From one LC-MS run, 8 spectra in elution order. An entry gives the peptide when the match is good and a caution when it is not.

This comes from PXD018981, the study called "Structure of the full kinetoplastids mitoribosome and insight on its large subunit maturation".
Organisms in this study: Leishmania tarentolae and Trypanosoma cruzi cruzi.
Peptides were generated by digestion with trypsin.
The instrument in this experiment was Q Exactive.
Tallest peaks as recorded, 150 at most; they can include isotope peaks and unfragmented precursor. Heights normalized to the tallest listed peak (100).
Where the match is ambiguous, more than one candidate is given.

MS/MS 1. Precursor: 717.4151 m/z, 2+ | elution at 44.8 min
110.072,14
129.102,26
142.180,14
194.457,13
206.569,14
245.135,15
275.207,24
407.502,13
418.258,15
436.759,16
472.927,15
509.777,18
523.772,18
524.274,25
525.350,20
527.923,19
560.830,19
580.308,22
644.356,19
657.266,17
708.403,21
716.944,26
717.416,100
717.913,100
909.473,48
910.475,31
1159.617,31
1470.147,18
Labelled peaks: 275.207: y2 +KK | 525.350: y4 +HL | 560.830: y9²⁺ | 909.473: b8 | 523.772: b9²⁺ +H | 1159.617: b10 +L | 580.308: b10²⁺ | 644.356: b11²⁺ +K | 129.102: y1-H2O | 708.403: precursor-H2O²⁺ | 717.416: precursor²⁺ | 110.072: Imm-H | 717.913: precursor²⁺ M+1 | 910.475: b8 M+1
Potential peptides:
1. VVDNRLPDHLKK: good, 90%

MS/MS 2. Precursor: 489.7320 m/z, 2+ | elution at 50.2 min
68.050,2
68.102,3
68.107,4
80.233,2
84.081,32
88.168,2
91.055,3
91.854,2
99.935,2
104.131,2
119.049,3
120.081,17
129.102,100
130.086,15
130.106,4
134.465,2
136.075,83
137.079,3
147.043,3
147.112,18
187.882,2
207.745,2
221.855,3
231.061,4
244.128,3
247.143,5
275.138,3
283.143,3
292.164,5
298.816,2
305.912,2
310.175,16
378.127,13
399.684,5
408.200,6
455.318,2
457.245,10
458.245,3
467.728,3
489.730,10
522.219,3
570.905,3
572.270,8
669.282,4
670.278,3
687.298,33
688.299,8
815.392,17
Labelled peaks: 147.112: y1 +K | 310.175: y2 +Y | 457.245: y3 +F | 572.270: y4 +D | 687.298: y5 +D | 815.392: y6 +K | 408.200: y6²⁺ | 292.164: b2 +YK | 522.219: b4 +DD | 669.282: b5 +F | 129.102: y1-H2O | 130.086: y1-NH3 | 399.684: y6-NH3²⁺ | 275.138: b2-NH3 | 489.730: precursor²⁺ | 231.061: internal DD | 244.128: internal KD | 378.127: internal DDF | 84.081: Imm-K-NH3 | 120.081: Imm-F | 136.075: Imm-Y | 130.106: y1-H2O M+1 | 137.079: Imm-Y M+1 | 458.245: y3 M+1 | 688.299: y5 M+1
Potential peptides:
1. YKDDFYK: firm, 99%

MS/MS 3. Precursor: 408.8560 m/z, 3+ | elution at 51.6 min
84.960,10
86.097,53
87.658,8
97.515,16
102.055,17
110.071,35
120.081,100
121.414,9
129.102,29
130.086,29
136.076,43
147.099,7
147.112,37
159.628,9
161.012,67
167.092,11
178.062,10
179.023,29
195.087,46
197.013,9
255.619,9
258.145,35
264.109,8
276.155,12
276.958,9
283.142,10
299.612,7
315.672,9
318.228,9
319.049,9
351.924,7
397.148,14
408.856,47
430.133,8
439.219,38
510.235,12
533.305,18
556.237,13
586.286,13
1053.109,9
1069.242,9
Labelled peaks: 147.112: y1 +K | 276.155: y2 +E | 439.219: y3 +Y | 586.286: y4 +F | 556.237: y9²⁺ | 510.235: b5 | 255.619: b5²⁺ | 129.102: y1-H2O | 130.086: y1-NH3 | 258.145: y2-H2O | 408.856: precursor³⁺ | 167.092: internal GH-CO | 195.087: internal GH | 397.148: internal GHSD | 86.097: Imm-L/I | 102.055: Imm-E | 110.071: Imm-H | 120.081: Imm-F | 136.076: Imm-Y
Potential peptides:
1. LGHSDEFYEK: firm, 99%

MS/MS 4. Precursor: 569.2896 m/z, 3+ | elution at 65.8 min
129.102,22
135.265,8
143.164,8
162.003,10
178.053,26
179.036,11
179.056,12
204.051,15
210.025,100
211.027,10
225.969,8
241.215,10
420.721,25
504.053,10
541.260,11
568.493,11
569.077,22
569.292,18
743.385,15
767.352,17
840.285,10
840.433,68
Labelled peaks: 743.385: y5 | 840.433: y6 +P | 420.721: y6²⁺ | 541.260: b5 | 767.352: b7 +PE | 569.292: precursor³⁺
Potential peptides:
1. [-17.0265]-QAKTEPEVPYKYNR: good, 90%

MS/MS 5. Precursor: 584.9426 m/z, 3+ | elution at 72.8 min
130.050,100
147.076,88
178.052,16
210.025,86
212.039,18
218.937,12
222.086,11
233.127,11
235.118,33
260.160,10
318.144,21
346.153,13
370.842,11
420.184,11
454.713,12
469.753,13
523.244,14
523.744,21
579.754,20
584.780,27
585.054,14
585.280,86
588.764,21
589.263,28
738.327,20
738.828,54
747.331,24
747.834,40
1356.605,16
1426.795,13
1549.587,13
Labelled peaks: 147.076: y1 +Q | 260.160: y2 +L | 235.118: b2 +HP | 523.244: b9²⁺ | 588.764: b10²⁺ +M | 747.331: b13²⁺ +PYG | 130.050: y1-NH3 | 346.153: b3-H2O | 579.754: b10-H2O²⁺ | 738.327: b13-H2O²⁺ | 318.144: internal PYG | 589.263: b10²⁺ M+1 | 747.834: b13²⁺ M+1
Potential peptides:
1. HPEEGPRQNMPYGLQ: good, 90%

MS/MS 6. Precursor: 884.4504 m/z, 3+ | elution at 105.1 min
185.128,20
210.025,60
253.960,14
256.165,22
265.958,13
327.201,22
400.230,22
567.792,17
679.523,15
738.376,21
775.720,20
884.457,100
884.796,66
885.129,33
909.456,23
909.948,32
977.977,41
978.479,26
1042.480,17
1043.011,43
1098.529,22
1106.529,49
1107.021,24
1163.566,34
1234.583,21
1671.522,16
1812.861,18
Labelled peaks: 400.230: y3 +QPR | 738.376: y13²⁺ | 909.456: y16²⁺ +VQD | 977.977: y17²⁺ +H | 1106.529: y19²⁺ +QE | 185.128: b2 +LA | 256.165: b3 +A | 327.201: b4 +A | 978.479: y17²⁺ M+1
Potential peptides:
1. LAAAIQEHVQDAYRFAGPTPDQPR: good, 90%

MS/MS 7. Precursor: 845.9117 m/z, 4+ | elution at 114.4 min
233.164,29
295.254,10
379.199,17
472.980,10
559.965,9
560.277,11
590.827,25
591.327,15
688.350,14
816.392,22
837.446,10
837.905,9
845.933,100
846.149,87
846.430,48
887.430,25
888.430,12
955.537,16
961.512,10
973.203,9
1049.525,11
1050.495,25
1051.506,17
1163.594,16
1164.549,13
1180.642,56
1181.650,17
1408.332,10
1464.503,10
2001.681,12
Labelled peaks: 560.277: y4 | 816.392: y6 +QQ | 887.430: y7 +A | 1050.495: y8 +Y | 1163.594: y9 +I | 233.164: a2 | 888.430: y7 M+1 | 1051.506: y8 M+1
Potential peptides:
1. FLAM[+15.9949]QPIHTEVSAKEDFQEIYAQQQEQR: tentative, 60%
2. another sequence or form: tentative, 40%

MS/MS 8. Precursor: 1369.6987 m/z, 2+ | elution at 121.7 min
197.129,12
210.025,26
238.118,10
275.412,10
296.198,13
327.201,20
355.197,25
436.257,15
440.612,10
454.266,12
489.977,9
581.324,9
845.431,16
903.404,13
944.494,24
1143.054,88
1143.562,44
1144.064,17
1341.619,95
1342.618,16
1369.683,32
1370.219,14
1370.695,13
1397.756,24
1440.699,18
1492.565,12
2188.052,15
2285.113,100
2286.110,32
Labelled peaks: 903.404: y7 | 1341.619: y11 | 1440.699: y12 +V | 2188.052: y19 | 2285.113: y20 +P | 1143.054: y20²⁺ | 355.197: b4 | 454.266: b5 +V | 1397.756: b14 | 238.118: b3-H2O | 436.257: b5-H2O | 327.201: a4 | 1369.683: precursor²⁺ | 197.129: internal PV | 296.198: internal PVV | 1143.562: y20²⁺ M+1 | 1144.064: y20²⁺ M+2 | 1342.618: y11 M+1 | 2286.110: y20 M+1
Potential peptides:
1. GTPVVPPLQSNAHVPQNVSFYEMAR: good, 90%